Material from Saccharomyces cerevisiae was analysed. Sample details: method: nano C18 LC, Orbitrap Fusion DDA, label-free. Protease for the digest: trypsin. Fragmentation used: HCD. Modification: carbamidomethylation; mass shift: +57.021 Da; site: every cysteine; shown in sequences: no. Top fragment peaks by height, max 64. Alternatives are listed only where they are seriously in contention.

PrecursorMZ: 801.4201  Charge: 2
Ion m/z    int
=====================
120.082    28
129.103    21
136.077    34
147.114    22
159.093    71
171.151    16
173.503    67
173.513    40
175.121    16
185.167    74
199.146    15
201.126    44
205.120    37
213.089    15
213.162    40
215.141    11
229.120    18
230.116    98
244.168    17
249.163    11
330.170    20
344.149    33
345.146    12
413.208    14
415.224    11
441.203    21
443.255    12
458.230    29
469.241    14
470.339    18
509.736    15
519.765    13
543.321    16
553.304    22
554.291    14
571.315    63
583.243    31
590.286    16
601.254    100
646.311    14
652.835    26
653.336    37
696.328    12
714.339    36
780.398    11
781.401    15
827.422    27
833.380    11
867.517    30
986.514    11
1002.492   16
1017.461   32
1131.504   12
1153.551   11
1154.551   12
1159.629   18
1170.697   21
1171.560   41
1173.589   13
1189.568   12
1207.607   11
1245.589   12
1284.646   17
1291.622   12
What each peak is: y1+ +K = 147.11, y4+ +PLI = 470.34, y7+ +PWN = 867.52, y9+ +YE = 1159.63, b2+ +ID = 229.12, b3+ +D = 344.15, y1-H2O+ = 129.10, y9-H2O++ = 571.32, a2+ = 201.13, immonium Y = 136.08, immonium W = 159.09
Plausible peptides: {"IDDVYEPWNPLIK": "almost certain, 99%"}
Modified residues: none | Molecular formula: C76H112N16O22 | Error: +7.4 ppm | Explained intensity: 23% | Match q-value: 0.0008 | Protein: Uncharacterized protein YOL098C (YOL098C, Q12496) | Residues: 768-780 | Observed mass: 1600.826 Da